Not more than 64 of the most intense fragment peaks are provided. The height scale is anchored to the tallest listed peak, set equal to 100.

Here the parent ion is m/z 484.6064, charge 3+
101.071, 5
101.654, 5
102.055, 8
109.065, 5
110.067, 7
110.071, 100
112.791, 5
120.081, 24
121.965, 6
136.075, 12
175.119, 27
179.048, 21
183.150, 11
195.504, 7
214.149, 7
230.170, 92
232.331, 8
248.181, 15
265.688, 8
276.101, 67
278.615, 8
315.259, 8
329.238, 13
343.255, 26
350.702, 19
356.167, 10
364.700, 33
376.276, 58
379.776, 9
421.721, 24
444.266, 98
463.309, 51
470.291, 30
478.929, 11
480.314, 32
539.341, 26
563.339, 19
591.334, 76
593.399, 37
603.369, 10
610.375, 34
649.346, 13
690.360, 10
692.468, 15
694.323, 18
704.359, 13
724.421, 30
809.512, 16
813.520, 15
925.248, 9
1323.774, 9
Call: [TMT6plex]-VDFHNFSK[TMT6plex], 0.99
Elemental formula: C62[13C]8H104N14[15N]2O17; Calculated mass: 1450.7974 Da; Mass error: -0.1 ppm; Bonds covered: 7 of 7; From protein: Potassium inwardly rectifying channel subfamily J member 1 (KCNJ1, A0ABI7YRM2); Position in protein: 320-327; Organism: Felis catus; Observed mass: 1450.797 Da
Identified fragments: imm H 110.07, b_2 444.27, tag ion 230.17, b_3 591.33, y_1 376.28, y_2 463.31, y_3 610.38, b_4^2+ 364.70, y_4 724.42, imm F 120.08, b_5^2+ 421.72, a_3 563.34, b_1 329.24, parent-17^3+ 478.93

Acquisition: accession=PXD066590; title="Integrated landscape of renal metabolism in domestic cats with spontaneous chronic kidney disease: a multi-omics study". Sample origin: Felis catus. Conditions of this sample: material: kidney medulla. Enzyme used for proteolysis: trypsin. Note that the instrument was Orbitrap Fusion Lumos.